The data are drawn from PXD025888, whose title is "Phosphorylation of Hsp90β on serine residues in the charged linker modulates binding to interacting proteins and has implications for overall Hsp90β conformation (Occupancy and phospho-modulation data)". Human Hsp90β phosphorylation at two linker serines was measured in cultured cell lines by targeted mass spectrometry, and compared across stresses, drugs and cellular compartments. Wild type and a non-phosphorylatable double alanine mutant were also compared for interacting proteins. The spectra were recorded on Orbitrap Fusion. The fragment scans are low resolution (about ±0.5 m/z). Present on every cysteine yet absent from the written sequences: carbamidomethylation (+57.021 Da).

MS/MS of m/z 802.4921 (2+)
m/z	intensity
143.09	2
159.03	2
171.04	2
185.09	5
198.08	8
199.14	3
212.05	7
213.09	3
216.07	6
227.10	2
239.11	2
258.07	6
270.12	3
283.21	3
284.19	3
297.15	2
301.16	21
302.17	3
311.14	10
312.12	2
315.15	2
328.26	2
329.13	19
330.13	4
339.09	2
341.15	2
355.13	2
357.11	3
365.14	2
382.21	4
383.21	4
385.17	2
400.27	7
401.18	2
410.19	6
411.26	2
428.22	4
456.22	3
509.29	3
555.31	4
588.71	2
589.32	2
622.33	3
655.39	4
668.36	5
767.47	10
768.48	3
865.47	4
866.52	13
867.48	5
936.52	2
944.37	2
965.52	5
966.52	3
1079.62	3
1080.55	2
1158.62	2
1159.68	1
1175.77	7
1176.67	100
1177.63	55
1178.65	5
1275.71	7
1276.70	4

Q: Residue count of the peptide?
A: Residues: 16.

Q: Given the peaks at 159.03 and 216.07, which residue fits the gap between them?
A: Measured gap 57.04 versus residue mass 57.02: a match to glycine (G).

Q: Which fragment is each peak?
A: 1176.67 [y11]; 1177.63 [y11 iso1]; 301.16 [a4]; 329.13 [b4]; 866.52 [y8]; 767.47 [y7]; 311.14 [b4-H2O]; 198.08 [b3-H2O]; 400.27 [a5]; 1275.71 [y12]; 216.07 [b3]; 410.19 [b5-H2O]; 965.52 [y9]; 867.48 [y8 iso1]; 668.36 [y6]; 185.09 [y1]; 428.22 [b5]; 555.31 [y5]; 1276.70 [y12 iso1]; 1079.62 [y10]; 456.22 [y4]; 622.33 [b7-NH3]; 284.19 [y2]; 768.48 [y7 iso1]; 966.52 [y9 iso1]; 1080.55 [y10 iso1]; 159.03 [b2]; 411.26 [b5-H2O iso1]; 936.52 [b10]; 385.17 [y3]

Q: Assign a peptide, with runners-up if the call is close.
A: ASGLVPNVVVLVATVR(+10.01)
Conf.: firm, 99%
Other contenders: -

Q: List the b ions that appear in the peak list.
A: b2, b3, b4, b5 and b10.

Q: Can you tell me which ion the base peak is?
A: m/z 1176.67 is labelled y11, which refers to the last 11 residues (PNVVVLVATVR), charge 1+.